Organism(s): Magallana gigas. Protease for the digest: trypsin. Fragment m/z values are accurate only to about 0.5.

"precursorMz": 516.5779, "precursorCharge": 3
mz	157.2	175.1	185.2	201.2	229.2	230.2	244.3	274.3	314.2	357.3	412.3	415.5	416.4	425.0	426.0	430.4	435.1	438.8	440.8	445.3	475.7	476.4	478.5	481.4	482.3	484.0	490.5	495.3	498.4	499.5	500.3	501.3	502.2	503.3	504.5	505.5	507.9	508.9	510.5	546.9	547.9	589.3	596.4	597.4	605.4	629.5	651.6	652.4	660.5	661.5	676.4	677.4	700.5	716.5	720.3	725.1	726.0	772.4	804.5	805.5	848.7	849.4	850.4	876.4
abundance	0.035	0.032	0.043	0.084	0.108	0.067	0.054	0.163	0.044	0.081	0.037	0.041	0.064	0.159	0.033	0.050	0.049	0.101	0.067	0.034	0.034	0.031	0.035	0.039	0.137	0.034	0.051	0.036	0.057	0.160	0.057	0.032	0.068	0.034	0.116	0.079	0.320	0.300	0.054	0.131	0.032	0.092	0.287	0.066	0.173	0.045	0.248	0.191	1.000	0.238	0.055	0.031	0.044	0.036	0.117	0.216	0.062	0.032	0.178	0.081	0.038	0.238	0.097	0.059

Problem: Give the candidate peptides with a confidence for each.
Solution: VEQVEDDKDSLDR
Est. probability: 99%
Competing matches: none

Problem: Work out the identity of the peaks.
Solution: 175.1 -> y1; 605.4 -> y5; 425.0 -> y7(2+); 482.3 -> y8(2+); 546.9 -> y9(2+); 596.4 -> y10(2+); 660.5 -> y11(2+); 725.1 -> y12(2+); 229.2 -> b2; 357.3 -> b3; 700.5 -> b6; 157.2 -> y1-18; 201.2 -> a2

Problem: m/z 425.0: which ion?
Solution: Assignment for m/z 425.0: y7(2+), i.e. the last 7 residues (DKDSLDR), charge 2+.